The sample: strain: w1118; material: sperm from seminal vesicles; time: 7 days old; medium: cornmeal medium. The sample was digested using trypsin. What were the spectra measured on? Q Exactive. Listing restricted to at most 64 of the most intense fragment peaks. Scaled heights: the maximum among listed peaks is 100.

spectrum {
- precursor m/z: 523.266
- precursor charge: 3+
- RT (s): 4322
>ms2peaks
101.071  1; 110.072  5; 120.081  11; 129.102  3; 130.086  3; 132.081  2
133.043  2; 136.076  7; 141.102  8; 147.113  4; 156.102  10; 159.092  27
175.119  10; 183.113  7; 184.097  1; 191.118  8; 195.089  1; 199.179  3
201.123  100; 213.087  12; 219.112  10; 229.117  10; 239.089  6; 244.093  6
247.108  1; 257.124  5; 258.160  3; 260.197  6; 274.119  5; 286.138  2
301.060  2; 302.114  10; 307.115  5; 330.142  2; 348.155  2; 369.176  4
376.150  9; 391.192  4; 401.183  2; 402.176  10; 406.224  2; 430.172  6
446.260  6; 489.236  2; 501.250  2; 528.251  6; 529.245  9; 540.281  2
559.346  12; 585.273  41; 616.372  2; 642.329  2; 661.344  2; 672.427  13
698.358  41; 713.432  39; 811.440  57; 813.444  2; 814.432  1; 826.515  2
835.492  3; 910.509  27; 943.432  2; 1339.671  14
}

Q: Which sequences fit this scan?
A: {"DIGADWVILGHSER": "near certain"}

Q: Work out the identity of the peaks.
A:
ion	m/z
a2	201.123
y7	811.440
y6	698.358
y5	585.273
y8	910.509
Imm-W	159.092
y12	1339.671
b2	229.117
DW internal	302.114
y1	175.119
GADW internal	430.172
GAD internal	244.093
y4	528.251
Imm-H	110.072
DW-28 internal	274.119
y3	391.192
DWV internal	401.183
y9-17^2	540.281
y7^2	406.224
b3	286.138
GH internal	195.089

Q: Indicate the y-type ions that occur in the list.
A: y1, y3, y4, y5, y6, y7, y8 and y12.

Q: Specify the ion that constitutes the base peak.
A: m/z 201.123 is due to a2, that is, the first 2 residues (DI), charge 1+, minus CO.